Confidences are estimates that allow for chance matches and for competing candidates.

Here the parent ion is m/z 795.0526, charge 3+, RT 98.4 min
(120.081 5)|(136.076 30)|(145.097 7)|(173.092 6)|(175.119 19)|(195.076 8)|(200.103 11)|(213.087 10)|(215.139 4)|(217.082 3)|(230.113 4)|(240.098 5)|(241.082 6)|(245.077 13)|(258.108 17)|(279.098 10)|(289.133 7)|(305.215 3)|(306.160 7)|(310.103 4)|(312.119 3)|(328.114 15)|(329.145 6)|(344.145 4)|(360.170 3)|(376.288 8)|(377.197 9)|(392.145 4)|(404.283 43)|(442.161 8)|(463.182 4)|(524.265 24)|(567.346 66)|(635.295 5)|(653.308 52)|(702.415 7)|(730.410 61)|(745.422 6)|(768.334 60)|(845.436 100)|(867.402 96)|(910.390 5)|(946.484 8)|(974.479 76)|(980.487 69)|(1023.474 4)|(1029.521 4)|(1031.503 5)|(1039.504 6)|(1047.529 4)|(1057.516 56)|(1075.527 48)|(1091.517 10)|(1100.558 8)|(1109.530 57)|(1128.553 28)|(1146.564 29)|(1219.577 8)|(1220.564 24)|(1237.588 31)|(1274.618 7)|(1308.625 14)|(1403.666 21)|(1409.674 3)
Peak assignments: 845.436 [b4+] | 867.402 [y7+] | 974.479 [b5+] | 980.487 [y8+] | 567.346 [b2+] | 730.410 [b3+] | 768.334 [y6+] | 1109.530 [y9+] | 1057.516 [b6-H2O+] | 653.308 [y5+] | 1075.527 [b6+] | 404.283 [b1+] | 1237.588 [y10+] | 136.076 [immonium Y] | 1146.564 [b7+] | 1128.553 [b7-H2O+] | 1220.564 [y10-NH3+] | 524.265 [y4+] | 1403.666 [b9+] | 175.119 [y1+] | 258.108 [internal-QE] | 1308.625 [y11+] | 245.077 [internal-DE] | 200.103 [internal-AQ] | 1091.517 [y9-H2O+] | 279.098 [internal-YD] | 377.197 [y3+] | 1219.577 [y10-H2O+] | 946.484 [a5+] | 442.161 [internal-YYD] | 376.288 [a1+] | 702.415 [a3+] | 1274.618 [b8+] | 289.133 [y2-NH3+] | 306.160 [y2+] | 145.097 [internal-TA-CO] | 173.092 [internal-TA] | 329.145 [internal-AQE] | 635.295 [y5-H2O+] | 240.098 [internal-QE-H2O] | 120.081 [immonium F] | 463.182 [internal-DEFA] | 344.145 [internal-VDE] | 230.113 [internal-QE-CO] | 392.145 [internal-DEF] | 1047.529 [a6+] | 217.082 [internal-DE-CO] | 360.170 [y3-NH3+] | 305.215 [intact tag] | 1409.674 [y12+]
ID: [TMTpro]-VYYDETAQEIVDEFAMR (secure)
Monoisotopic mass: 2382.1374 Da
Error: -0.6 ppm
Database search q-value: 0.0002
Protein match: Protein unc-13 homolog A (Unc13a, Q62768)
Location: 865-881
Observed mass: 2382.136 Da

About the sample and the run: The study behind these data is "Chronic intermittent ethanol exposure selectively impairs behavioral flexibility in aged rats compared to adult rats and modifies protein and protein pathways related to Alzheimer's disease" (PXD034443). This sample is of Rattus norvegicus origin. Recorded for this sample: material: hippocampus; time: young adult (8 weeks old at start); tmt mix: ethanol gavage and water gavage rats; fraction: 14. The proteins had been digested by trypsin. Source instrument: Q Exactive HF.